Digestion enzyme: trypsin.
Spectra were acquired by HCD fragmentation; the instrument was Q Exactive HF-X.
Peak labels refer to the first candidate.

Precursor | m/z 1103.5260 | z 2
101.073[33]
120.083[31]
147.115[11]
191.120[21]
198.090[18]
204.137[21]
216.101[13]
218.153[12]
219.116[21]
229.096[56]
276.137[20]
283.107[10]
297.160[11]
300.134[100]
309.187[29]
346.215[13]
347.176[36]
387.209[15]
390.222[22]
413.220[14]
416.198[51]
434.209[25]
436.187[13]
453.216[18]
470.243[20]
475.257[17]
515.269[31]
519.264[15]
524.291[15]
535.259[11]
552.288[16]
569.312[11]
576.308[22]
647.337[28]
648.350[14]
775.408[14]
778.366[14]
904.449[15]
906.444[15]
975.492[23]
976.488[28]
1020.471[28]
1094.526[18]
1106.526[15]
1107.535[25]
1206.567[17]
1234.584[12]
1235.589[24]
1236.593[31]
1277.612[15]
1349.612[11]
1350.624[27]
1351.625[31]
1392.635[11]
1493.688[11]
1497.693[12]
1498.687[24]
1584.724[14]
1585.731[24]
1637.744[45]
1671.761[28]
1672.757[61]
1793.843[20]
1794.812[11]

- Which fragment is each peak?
  101.073 -> Imm-Q; 147.115 -> y1; 204.137 -> y2; 229.096 -> b2; 283.107 -> b3-17; 300.134 -> b3; 390.222 -> y3; 413.220 -> b4; 453.216 -> b5-17; 470.243 -> b5; 519.264 -> y4; 552.288 -> b6-17; 569.312 -> b6; 778.366 -> y6; 1020.471 -> y8; 1094.526 -> prec-18^2+; 1206.567 -> y10; 1277.612 -> y11; 1392.635 -> y12; 1493.688 -> y13; 1637.744 -> y15; 1793.843 -> y17

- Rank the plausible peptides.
  1. NNALGVGSTDASVNQMQEWGK (near certain, 99%)

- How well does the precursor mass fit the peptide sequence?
  Expected m/z 1103.5133; deviation +11.5 ppm.

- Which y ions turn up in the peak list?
  y1, y2, y3, y4, y6, y8, y10, y11, y12, y13, y15 and y17.

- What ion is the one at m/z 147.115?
  At m/z 147.115: y1, corresponding to the last residue (K), charge 1+.

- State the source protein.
  Sugar ABC transporter substrate-binding protein (MX635_02780, A0A4R9CL12, Carnobacterium divergens), residues 434 to 454; number of other genes with the same peptide: 1.